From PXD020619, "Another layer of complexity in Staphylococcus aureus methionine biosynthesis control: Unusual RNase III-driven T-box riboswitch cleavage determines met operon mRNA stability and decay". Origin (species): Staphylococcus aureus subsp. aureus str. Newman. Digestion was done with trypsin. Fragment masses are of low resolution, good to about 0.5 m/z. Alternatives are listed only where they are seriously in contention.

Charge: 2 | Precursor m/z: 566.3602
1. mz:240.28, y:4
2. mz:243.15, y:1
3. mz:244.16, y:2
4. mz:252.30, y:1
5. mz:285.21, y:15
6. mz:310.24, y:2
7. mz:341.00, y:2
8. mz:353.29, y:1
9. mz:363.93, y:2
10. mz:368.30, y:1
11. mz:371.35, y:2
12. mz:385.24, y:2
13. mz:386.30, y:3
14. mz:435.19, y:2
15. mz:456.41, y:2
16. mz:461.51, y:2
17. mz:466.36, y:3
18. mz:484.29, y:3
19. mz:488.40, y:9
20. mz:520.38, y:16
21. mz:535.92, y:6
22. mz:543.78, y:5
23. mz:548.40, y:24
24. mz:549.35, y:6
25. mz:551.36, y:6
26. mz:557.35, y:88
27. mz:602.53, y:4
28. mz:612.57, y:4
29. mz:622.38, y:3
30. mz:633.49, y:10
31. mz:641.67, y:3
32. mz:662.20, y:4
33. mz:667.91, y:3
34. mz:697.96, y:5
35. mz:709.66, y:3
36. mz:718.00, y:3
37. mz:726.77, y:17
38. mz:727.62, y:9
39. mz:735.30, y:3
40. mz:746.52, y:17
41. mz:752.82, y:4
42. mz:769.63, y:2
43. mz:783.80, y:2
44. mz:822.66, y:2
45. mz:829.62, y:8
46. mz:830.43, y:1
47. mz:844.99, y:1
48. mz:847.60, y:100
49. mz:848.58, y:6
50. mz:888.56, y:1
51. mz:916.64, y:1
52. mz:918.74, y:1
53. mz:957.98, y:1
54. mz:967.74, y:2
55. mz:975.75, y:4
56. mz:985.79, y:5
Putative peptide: (cam)-VKTLLPLYK (0.65) / something else (0.35)
Observed mass: 1130.706 Da
Identified fragments:
b2	285.21
y2	310.24
b3-H2O	368.30
b3	386.30
y8++	488.40
y4	520.38
prec-H2O++	557.35
b5	612.57
y5	633.49
b6	709.66
y6	746.52
b7	822.66
y7-H2O	829.62
y7-H2O isotope	830.43
y7	847.60
y7 isotope	848.58
b8-H2O	967.74
y8	975.75
b8	985.79